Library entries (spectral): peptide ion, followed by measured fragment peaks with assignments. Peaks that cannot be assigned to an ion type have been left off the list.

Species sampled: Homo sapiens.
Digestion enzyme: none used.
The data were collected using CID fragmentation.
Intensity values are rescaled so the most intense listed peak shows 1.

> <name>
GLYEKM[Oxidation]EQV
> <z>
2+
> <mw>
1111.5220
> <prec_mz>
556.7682
mz;INTENSITY;annotation
463.207;0.072;y7-NH3^2+
471.715;0.599;y7^2+
489.222;0.127;b8-H2O^2+
489.716;0.082;b8-NH3^2+
498.230;1.000;b8^2+
650.316;0.244;y5
779.359;0.142;y6
867.382;0.090;b7
942.425;0.090;y7
995.451;0.071;b8
Conf.: 0.99

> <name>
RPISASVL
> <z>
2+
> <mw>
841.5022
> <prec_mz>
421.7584
mz;INTENSITY;annotation
132.102;0.126;y1
231.170;0.052;y2
254.161;0.045;b2
297.671;0.039;b6-H2O^2+
306.676;0.017;b6^2+
347.205;0.592;b7-H2O^2+
356.211;0.348;b7^2+
367.244;0.039;b3
454.278;0.016;b4
476.271;0.016;y5
525.313;0.053;b5
571.344;0.020;y6-H2O
589.355;0.019;y6
594.335;0.132;b6-H2O
612.346;0.202;b6
711.415;1.000;b7
Conf.: 0.99

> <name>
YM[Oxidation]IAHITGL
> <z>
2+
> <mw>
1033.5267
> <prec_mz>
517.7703
mz;INTENSITY;annotation
189.123;0.161;y2
290.171;0.158;y3
311.106;0.361;b2
403.254;0.052;y4
414.707;0.104;b7-H2O^2+
423.712;0.200;b7^2+
424.189;0.126;b3
435.272;0.040;IAHI internal
436.238;0.035;y8^2+
443.218;0.059;b8-H2O^2+
452.223;0.309;b8^2+
485.771;0.337;precursor-CH4SO^2+
495.227;0.046;b4
540.314;0.130;y5
593.345;0.054;y6-H2O
611.352;0.273;y6
632.286;0.151;b5
706.424;0.085;y7-H2O
724.436;1.000;y7
745.370;0.425;b6
828.407;0.080;b7-H2O
846.417;0.614;b7
853.459;0.035;y8-H2O
871.469;0.060;y8
903.439;0.197;b8
Conf.: 0.99

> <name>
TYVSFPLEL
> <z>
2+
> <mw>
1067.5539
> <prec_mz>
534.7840
mz;INTENSITY;annotation
243.134;0.047;y2-H2O
261.144;0.040;y2
265.117;0.028;b2
364.187;0.043;b3
453.269;0.022;y4-H2O
471.281;1.000;y4
580.277;0.326;b5-H2O
598.287;0.561;b5
618.348;0.089;y5
705.381;0.048;y6
808.426;0.089;b7
919.459;0.028;b8-H2O
937.467;0.291;b8
Conf.: 0.99